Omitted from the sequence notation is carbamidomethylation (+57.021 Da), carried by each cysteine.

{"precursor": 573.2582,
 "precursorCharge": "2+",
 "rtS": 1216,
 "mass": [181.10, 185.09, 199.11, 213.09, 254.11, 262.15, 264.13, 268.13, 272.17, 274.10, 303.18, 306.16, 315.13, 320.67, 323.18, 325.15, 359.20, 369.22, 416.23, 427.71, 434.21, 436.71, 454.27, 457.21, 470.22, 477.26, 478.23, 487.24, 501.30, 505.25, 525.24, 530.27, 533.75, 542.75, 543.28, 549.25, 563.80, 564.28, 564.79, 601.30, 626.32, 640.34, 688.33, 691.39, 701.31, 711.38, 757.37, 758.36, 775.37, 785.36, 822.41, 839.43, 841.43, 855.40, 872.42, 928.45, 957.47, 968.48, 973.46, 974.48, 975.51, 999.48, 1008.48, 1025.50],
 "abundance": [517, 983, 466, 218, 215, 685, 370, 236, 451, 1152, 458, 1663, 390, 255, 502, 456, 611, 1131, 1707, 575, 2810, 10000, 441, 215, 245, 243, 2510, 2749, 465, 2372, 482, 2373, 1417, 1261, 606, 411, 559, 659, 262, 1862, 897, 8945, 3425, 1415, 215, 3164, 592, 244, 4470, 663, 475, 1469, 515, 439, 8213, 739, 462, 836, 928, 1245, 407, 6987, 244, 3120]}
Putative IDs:
1. [Carbamyl]-ETPSSANGPSR | fairly confident
Modifications: carbamylation on the N-terminus
Elemental formula: C44H72N16O20
Monoisotopic mass: 1144.5109 Da
Mass error: -7.9 ppm
Intensity explained: 46%
From protein: BAG family molecular chaperone regulator 3 (BAG3, O95817)
Species: Homo sapiens
Residues the ladder does not order: S10-R11
Interpreted peaks: 262.15 is y2, 359.20 is y3, 416.23 is y4, 530.27 is y5, 601.30 is y6, 688.33 is y7, 775.37 is y8, 872.42 is y9, 436.71 is y9^2, 973.46 is y10, 487.24 is y10^2, 274.10 is b2, 427.71 is y9-H2O^2, 478.23 is y10-H2O^2, 181.10 is int(TP-H2O), 185.09 is int(PS), 199.11 is int(TP), 457.21 is int(PSSAN)

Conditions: organism=Homo sapiens. Sample conditions: strain: BT-474; material: cultured breast cancer cells; extract: full proteome, hydrophilic strong anion exchange fractionation; fraction: 4. The protein sample was treated with trypsin for digestion. Method used for fragmentation: HCD.